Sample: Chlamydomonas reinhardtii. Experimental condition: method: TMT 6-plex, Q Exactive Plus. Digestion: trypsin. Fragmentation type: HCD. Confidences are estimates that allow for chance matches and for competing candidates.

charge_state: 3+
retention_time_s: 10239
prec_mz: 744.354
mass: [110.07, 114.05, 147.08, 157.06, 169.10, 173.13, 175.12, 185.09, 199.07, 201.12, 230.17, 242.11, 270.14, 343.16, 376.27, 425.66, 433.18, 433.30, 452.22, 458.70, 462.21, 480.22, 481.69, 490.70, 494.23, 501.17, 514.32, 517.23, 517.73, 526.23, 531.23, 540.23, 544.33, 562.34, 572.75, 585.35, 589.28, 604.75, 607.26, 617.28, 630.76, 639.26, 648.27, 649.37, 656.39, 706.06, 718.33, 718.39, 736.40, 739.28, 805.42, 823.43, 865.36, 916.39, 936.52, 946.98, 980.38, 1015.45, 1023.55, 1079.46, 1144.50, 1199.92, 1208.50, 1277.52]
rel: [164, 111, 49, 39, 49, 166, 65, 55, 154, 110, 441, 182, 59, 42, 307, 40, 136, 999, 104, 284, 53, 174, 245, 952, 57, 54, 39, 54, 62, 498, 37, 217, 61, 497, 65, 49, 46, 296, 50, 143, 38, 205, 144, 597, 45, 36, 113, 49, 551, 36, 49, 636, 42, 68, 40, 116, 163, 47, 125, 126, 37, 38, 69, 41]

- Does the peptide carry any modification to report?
  Yes. Modification entry: acetylation on the N-terminus, oxidation on M7 and a TMT 6/10/11-plex tag on K18.

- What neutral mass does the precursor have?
  Taking the proton mass 1.00728 off the m/z and then multiplying by 3 gives 2230.040 Da.

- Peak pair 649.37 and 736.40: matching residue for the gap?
  With a residue mass of 87.03, serine (S) matches the gap of 87.03.

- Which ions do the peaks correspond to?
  {"y1": 376.27, "y2": 433.30, "y3": 562.34, "y4": 649.37, "y5": 736.40, "y6": 823.43, "y7": 936.52, "y8": 1023.55, "b1": 114.05, "b2": 242.11, "b3": 343.16, "b4": 480.22, "b5": 617.28, "b6": 718.33, "b7": 865.36, "b7²⁺": 433.18, "b8": 980.38, "b8²⁺": 490.70, "b9": 1079.46, "b9²⁺": 540.23, "b10": 1208.50, "b10²⁺": 604.75, "b11²⁺": 648.27, "y3-H2O": 544.33, "y5-H2O": 718.39, "y6-H2O": 805.42, "b4-H2O": 462.21, "b8-CH4SO": 916.39, "b8-H2O²⁺": 481.69, "b9-CH4SO": 1015.45, "b9-H2O²⁺": 531.23, "b10-CH4SO": 1144.50, "b11-H2O": 1277.52, "b11-H2O²⁺": 639.26, "a4": 452.22, "a5": 589.28, "int(SL-CO)": 173.13, "int(SL)": 201.12, "int(HTM[+15.9949]D)": 501.17, "imm(H)": 110.07, "whole tag": 230.17}

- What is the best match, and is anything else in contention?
  [+42.0106]-AQTHHTM[+15.9949]DVESLSSSEGK[+229.1629]
Confidence: very strong

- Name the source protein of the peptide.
  GPR1/FUN34/yaaH family protein (CHLRE_17g702900v5, A0A2K3CP17), residues 2 to 19.

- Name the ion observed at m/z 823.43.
  Peak at m/z 823.43, assigned y6: the last 6 residues (SSSEGK), charge 1+.

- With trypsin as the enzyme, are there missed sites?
  No missed cleavages.

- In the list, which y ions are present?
  y1, y2, y3, y4, y5, y6, y7 and y8.